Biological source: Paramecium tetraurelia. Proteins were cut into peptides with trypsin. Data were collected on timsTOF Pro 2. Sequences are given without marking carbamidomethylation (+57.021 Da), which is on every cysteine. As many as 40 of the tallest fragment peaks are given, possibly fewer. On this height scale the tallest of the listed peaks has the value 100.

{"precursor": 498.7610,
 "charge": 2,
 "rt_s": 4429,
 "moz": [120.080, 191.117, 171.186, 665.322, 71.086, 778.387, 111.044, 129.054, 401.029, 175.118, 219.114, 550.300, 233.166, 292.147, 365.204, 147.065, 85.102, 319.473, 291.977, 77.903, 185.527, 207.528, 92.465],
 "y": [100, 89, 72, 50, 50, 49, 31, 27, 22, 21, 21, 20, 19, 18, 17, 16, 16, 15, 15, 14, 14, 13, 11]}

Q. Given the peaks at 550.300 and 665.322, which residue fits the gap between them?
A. Observed 115.022, residue mass 115.027, matched to aspartate (D).

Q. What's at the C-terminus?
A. Arginine (R)

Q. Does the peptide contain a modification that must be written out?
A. Negative.

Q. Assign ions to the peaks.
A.
175.118	y1 +R
550.300	y4 +DFL
665.322	y5 +D
219.114	b2 +AF
191.117	a2
120.080	immonium F

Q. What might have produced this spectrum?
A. AFIDDFLR [0.99]

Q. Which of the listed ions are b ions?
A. b2.

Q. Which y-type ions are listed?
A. y1, y4 and y5.